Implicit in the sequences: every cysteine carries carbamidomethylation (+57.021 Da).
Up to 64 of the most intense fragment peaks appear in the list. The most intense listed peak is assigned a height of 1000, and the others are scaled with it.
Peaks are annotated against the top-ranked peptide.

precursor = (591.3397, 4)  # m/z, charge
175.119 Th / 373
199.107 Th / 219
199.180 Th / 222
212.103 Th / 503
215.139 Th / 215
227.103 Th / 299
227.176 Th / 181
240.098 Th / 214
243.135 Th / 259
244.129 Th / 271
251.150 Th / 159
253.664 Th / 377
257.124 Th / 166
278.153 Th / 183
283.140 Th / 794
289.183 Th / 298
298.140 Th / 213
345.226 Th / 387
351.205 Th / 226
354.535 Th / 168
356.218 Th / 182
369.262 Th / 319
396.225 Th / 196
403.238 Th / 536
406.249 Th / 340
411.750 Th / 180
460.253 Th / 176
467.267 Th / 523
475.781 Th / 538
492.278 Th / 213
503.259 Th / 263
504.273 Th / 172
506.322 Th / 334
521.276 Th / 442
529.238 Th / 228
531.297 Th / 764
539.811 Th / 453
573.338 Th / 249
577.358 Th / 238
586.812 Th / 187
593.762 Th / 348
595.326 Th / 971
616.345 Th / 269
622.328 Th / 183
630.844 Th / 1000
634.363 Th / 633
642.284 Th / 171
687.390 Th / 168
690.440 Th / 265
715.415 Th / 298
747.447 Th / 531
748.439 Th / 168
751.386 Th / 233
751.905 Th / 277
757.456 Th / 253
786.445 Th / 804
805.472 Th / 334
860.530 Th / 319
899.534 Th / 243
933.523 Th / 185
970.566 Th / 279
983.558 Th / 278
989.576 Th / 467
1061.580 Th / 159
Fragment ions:
278.153	y2
406.249	y3
521.276	y4
634.363	y5
747.447	y6
860.530	y7
989.576	y8
715.415	y12 2+
369.262	b3
506.322	b4
253.664	b4 2+
577.358	b5
289.183	b5 2+
690.440	b6
805.472	b7
403.238	b7 2+
933.523	b8
467.267	b8 2+
1061.580	b9
531.297	b9 2+
354.535	b9 3+
595.326	b10 2+
630.844	b11 2+
687.390	b12 2+
751.905	b13 2+
503.259	y4-H2O
616.345	y5-H2O
586.812	b10-NH3 2+
622.328	b11-NH3 2+
199.180	internal-LL-CO
215.139	internal-IE-CO
227.176	internal-LL
243.135	internal-IE
244.129	internal-DK
251.150	internal-LH
257.124	internal-QQ
356.218	internal-IEL
Interpretation: RVLHALDQQQAIELLLDKMK [near certain, 99%]
Mods: none; Elemental formula: C104H180N30O30S; Theoretical neutral mass: 2361.3202 Da; Precursor mass error: +4.0 ppm; Backbone bonds with an ion: 16 of 19; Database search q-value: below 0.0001; Source protein: Transcription termination factor Rho (rho, A0ABY6IBZ3); Position in protein: 643-662; Observed mass: 2361.330 Da

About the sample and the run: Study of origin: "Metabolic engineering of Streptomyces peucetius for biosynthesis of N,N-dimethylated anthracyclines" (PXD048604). Taxon: Streptomyces peucetius subsp. caesius. The industrial Streptomyces peucetius strain G001 was engineered with aclarubicin and rhodomycin pathway genes and a dnrS deletion to produce N,N-dimethylated anthracyclines. Label-free quantitative proteomics of the engineered strain MAG304, grown in E1 medium and harvested after 2, 3 or 4 days, was used to check whether the P450 DoxA is abundant enough. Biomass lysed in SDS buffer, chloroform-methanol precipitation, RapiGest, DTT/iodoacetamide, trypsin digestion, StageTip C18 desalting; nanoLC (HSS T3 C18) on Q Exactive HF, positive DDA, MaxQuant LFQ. Protease: trypsin. These are HCD spectra acquired on Q Exactive HF.